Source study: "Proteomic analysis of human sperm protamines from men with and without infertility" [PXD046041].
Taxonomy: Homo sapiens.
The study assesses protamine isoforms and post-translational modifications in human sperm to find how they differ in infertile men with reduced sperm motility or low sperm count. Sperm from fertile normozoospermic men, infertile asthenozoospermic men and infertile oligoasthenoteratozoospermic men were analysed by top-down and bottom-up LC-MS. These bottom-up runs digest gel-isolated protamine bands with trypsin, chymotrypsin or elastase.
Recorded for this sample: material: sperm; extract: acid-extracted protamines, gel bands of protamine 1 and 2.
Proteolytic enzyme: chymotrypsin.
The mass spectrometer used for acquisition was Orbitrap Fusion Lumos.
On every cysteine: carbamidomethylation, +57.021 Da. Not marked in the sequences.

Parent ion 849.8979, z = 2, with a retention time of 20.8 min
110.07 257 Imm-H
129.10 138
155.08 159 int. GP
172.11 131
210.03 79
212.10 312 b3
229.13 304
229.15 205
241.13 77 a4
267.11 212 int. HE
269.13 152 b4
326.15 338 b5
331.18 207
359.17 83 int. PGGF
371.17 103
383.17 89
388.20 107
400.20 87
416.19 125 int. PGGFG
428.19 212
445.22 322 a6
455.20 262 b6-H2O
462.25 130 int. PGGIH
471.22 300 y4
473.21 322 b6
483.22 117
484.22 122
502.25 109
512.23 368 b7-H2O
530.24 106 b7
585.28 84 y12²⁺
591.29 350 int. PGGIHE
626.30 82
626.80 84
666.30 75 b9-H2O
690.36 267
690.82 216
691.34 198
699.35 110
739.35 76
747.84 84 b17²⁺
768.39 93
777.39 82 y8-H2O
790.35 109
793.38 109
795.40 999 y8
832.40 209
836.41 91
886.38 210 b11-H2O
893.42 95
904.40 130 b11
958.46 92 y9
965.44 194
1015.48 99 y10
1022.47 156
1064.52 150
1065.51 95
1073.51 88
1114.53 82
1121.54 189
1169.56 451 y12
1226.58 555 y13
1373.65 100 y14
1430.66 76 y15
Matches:
1) GGPGGFGPGGYPGGIHEVS | high
Formula: C76H107N21O24 | Cleavages seen: 10 of 18 | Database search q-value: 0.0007 | Observed mass: 1697.781 Da | Cleavage: one end was not made by the enzyme